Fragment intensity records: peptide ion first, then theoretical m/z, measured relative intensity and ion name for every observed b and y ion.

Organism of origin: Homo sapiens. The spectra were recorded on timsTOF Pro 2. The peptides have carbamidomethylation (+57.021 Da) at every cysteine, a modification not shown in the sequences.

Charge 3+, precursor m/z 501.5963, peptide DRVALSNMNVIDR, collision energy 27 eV
mz:272.135 int:22 [b2], mz:290.146 int:52 [y2], mz:371.204 int:23 [b3], mz:403.230 int:78 [y3], mz:442.241 int:30 [b4], mz:474.732 int:26 [y8^2]
mz:501.245 int:17 [b9^2], mz:502.298 int:29 [y4], mz:550.779 int:26 [b10^2], mz:555.325 int:44 [b5], mz:616.327 int:20 [y11^2], mz:616.341 int:74 [y5]
mz:642.357 int:32 [b6], mz:747.382 int:17 [y6], mz:756.400 int:100 [b7], mz:861.425 int:30 [y7], mz:887.440 int:24 [b8], mz:948.457 int:24 [y8]
mz:1001.483 int:19 [b9]

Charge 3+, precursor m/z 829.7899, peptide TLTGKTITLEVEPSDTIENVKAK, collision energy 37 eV
mz:316.187 int:37 [b3], mz:346.245 int:27 [y3], mz:445.313 int:34 [y4], mz:451.769 int:33 [y8^2], mz:465.287 int:41 [b9^2], mz:501.303 int:35 [b5]
mz:509.282 int:50 [y9^2], mz:529.808 int:42 [b10^2], mz:552.798 int:51 [y10^2], mz:559.356 int:32 [y5], mz:579.342 int:40 [b11^2], mz:601.325 int:100 [y11^2]
mz:602.351 int:25 [b6], mz:643.864 int:50 [b12^2], mz:665.846 int:30 [y12^2], mz:688.399 int:35 [y6], mz:692.390 int:25 [b13^2], mz:715.380 int:29 [y13^2]
mz:715.435 int:23 [b7], mz:735.906 int:13 [b14^2], mz:779.902 int:23 [y14^2], mz:793.420 int:23 [b15^2], mz:801.483 int:19 [y7], mz:816.483 int:24 [b8]
mz:836.444 int:36 [y15^2], mz:843.943 int:39 [b16^2], mz:886.967 int:15 [y16^2], mz:900.485 int:53 [b17^2], mz:902.531 int:24 [y8], mz:929.567 int:40 [b9]
mz:943.509 int:23 [y17^2], mz:965.007 int:11 [b18^2], mz:994.033 int:26 [y18^2], mz:1017.557 int:14 [y9], mz:1022.028 int:42 [b19^2], mz:1058.081 int:18 [y19^2]
mz:1058.609 int:17 [b10], mz:1071.562 int:17 [b20^2], mz:1086.592 int:16 [y20^2], mz:1104.589 int:21 [y10], mz:1135.610 int:5 [b21^2], mz:1137.115 int:14 [y21^2]
mz:1157.678 int:20 [b11], mz:1171.129 int:33 [b22^2], mz:1201.642 int:40 [y11], mz:1286.720 int:5 [b12], mz:1330.685 int:36 [y12], mz:1585.832 int:5 [b15]

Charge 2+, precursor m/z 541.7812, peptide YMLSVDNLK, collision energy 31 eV
mz:295.111 int:32 [b2], mz:374.240 int:11 [y3], mz:408.195 int:4 [b3], mz:489.267 int:8 [y4], mz:495.227 int:9 [b4], mz:588.335 int:15 [y5]
mz:675.367 int:54 [y6], mz:788.451 int:100 [y7], mz:919.492 int:27 [y8]